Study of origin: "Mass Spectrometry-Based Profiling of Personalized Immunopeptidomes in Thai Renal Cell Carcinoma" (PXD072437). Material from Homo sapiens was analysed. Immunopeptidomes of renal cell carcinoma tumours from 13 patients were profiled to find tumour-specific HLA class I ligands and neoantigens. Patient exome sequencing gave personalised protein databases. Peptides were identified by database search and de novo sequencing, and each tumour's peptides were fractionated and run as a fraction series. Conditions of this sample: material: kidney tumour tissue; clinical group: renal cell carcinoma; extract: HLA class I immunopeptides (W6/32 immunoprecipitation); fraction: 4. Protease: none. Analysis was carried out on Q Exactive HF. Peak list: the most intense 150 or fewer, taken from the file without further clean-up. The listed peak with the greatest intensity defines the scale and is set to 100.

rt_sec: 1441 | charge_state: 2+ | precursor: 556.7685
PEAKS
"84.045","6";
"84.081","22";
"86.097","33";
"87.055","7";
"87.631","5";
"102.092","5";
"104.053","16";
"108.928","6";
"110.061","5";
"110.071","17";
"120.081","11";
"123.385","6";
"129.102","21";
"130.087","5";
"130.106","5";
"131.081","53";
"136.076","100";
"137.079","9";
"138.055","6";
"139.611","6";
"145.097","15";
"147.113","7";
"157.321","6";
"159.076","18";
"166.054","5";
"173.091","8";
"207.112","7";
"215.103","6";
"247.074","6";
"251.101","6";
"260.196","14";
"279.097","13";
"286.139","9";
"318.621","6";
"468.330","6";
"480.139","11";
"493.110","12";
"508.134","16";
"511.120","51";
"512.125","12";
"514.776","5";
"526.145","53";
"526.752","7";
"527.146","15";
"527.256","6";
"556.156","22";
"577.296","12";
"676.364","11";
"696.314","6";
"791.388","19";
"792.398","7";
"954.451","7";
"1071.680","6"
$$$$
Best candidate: SAYDVADMLK, probability 0.99
Mass error: +0.4 ppm
Precursor neutral mass: 1111.522 Da
Order not shown by the fragments: S1-A2, A6-M8
Matched peaks:
- 84.08: immonium K-NH3
- 86.10: immonium L/I
- 104.05: immonium M
- 129.10: y1-H2O
- 130.09: y1-NH3
- 130.11: y1-H2O isotope
- 131.08: a2
- 136.08: immonium Y
- 137.08: immonium Y isotope
- 147.11: y1
- 159.08: b2
- 215.10: internal DV
- 247.07: internal DM
- 251.10: internal YD-CO
- 260.20: y2
- 279.10: internal YD
- 286.14: internal DVA
- 577.30: y5
- 676.36: y6
- 791.39: y7
- 792.40: y7 isotope
- 954.45: y8